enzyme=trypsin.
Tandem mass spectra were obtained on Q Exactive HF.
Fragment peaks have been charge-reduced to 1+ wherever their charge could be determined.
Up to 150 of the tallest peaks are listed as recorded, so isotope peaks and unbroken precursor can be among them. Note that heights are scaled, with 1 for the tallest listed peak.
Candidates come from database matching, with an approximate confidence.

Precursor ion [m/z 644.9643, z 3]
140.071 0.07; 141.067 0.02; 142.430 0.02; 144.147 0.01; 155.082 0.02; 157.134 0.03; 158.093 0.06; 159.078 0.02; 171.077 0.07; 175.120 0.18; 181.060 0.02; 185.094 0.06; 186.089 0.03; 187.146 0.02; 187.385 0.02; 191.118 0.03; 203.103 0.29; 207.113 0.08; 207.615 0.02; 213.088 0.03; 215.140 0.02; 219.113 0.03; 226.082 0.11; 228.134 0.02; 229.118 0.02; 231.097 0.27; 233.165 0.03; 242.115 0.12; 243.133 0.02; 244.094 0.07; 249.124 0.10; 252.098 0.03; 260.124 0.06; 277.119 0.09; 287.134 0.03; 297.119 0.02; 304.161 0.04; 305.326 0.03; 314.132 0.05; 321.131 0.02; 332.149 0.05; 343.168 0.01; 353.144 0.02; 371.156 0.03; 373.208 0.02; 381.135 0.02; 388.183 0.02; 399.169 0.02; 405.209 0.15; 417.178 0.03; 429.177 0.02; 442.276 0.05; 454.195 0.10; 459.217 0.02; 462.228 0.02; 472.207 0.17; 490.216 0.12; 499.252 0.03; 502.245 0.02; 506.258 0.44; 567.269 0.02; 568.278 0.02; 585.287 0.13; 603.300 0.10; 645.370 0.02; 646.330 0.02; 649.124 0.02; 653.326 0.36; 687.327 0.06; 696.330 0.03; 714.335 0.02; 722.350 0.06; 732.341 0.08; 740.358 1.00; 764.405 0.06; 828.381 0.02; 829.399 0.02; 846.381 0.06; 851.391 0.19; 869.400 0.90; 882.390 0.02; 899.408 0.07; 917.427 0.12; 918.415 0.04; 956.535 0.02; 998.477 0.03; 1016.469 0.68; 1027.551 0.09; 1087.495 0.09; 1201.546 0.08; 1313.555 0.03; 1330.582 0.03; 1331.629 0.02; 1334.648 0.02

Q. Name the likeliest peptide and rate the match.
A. TETSAIENAFESFTTER (99%)

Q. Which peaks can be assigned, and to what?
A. y1 = 175.120; y2 = 304.161; y3 = 405.209; y4 = 506.258; y5 = 653.326; y6 = 740.358; y7 = 869.400; y8 = 1016.469; y9 = 1087.495; y10 = 1201.546; y11 = 1330.582; y12^2+ = 722.350; b2 = 231.097; b3 = 332.149; b5 = 490.216; b6 = 603.300; b7 = 732.341; b8 = 846.381; b9 = 917.427; y1-NH3 = 158.093; y2-NH3 = 287.134; y3-NH3 = 388.183; y7-H2O = 851.391; y11-NH3 = 1313.555; b2-H2O = 213.088; b3-H2O = 314.132; b5-H2O = 472.207; b6-H2O = 585.287; b7-H2O = 714.335; b8-H2O = 828.381; b9-H2O = 899.408; a2 = 203.103; internal-SA-H2O = 141.067; internal-SA = 159.078; internal-NA = 186.089; internal-AF-CO = 191.118; internal-IE-CO = 215.140; internal-AF = 219.113; internal-EN-H2O = 226.082; internal-TSA-H2O = 242.115; internal-IE = 243.133; internal-EN = 244.094; internal-FT = 249.124; internal-TSA = 260.124; internal-FE = 277.119; internal-TSAI = 373.208

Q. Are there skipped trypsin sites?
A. Zero.

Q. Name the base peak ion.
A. m/z 740.358, ion y6, the last 6 residues (SFTTER), charge 1+.

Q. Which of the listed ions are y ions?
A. y1, y2, y3, y4, y5, y6, y7, y8, y9, y10, y11 and y12.

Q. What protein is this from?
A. V-type proton ATPase subunit F (BJF96_g3374, A0A2J8EAX9), residues 50 to 66.